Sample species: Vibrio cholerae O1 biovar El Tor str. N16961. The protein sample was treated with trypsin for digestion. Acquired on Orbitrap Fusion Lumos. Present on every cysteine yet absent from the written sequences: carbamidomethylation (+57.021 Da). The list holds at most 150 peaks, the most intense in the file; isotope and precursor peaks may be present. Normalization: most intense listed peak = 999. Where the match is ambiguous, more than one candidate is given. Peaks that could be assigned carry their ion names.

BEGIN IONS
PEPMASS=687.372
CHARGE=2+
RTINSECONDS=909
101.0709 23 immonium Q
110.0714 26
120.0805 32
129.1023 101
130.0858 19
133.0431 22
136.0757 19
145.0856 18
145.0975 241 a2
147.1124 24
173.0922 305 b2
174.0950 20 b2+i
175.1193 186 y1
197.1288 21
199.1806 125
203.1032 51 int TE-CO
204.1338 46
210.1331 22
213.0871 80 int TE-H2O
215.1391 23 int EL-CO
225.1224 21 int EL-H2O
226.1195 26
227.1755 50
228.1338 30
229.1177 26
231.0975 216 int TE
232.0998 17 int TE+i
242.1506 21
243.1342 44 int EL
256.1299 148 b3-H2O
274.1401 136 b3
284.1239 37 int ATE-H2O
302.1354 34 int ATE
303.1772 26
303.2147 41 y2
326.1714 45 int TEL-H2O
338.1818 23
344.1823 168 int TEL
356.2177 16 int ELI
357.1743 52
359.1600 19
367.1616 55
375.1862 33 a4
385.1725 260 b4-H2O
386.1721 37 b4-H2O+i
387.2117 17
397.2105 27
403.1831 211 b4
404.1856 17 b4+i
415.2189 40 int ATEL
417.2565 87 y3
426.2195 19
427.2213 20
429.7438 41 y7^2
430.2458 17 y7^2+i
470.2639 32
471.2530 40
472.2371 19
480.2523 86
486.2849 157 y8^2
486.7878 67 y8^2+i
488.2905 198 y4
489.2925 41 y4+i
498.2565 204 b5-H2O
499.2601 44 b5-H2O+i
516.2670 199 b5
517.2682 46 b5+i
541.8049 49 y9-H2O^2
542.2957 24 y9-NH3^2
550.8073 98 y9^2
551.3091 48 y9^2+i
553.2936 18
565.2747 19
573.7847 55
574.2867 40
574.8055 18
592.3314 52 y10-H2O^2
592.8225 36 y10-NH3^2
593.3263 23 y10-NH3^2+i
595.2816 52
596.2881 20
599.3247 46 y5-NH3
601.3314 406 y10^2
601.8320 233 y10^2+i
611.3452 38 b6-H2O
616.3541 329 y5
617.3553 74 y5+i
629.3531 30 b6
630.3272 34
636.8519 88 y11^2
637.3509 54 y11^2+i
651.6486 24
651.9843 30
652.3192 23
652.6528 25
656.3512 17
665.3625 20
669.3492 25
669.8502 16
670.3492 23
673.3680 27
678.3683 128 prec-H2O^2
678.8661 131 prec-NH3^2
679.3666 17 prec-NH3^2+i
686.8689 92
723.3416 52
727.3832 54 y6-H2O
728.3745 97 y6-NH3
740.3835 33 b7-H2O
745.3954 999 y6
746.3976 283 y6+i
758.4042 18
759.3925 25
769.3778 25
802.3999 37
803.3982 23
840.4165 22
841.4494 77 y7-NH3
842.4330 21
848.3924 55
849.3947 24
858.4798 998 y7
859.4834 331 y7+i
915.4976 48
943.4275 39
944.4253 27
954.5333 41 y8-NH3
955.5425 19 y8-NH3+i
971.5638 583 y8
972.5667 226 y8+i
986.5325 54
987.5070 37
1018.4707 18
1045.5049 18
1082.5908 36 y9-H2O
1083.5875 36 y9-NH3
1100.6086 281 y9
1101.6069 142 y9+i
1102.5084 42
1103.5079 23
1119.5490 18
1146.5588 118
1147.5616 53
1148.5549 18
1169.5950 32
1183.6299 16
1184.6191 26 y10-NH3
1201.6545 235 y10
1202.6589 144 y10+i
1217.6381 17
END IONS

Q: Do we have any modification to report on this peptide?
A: No modifications to list.

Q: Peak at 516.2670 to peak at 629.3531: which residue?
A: The peaks are 113.0861 apart, matching leucine or isoleucine (L/I) with residue mass 113.0841.

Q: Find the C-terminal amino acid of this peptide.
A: Arginine [R].

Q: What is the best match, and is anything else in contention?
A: TATELIEQANKR [99%]
Likely co-fragmented peptide: LICAIERPTDGK (2+, m/z 686.87): y1 147.1124, y2 204.1338, b2 227.1755, y6 673.3680, y9 986.5325, y10 1146.5588, b10 1169.5950